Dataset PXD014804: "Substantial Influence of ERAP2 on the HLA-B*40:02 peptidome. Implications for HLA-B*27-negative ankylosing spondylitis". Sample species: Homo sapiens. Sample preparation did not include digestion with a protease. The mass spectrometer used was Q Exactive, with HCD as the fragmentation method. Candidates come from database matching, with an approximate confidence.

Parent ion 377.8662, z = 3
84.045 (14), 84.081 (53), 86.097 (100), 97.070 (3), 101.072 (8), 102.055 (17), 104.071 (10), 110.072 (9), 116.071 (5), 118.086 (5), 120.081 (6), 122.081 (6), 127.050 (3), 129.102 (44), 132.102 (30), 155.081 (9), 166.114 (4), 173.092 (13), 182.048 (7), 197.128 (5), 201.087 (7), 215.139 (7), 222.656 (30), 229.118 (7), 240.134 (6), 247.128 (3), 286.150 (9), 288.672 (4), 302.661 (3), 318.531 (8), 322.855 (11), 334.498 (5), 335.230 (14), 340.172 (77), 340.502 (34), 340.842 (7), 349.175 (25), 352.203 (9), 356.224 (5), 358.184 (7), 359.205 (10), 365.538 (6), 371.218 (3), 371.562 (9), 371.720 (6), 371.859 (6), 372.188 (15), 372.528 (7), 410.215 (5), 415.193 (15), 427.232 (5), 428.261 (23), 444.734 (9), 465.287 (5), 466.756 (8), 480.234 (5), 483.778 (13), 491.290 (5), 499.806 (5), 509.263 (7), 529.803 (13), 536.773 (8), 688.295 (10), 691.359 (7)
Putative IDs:
#1 REEASDRRL, probability 70%
Observed mass: 1130.577 Da
Ions assigned: imm(E-H2O) 84.05; imm(L/I) 86.10; imm(E) 102.06; y1 132.10; y3^2+ 222.66; b2 286.15; y6^2+ 359.21; p-H2O^3+ 371.86; p-NH3^3+ 372.19; b3 415.19; b6 688.30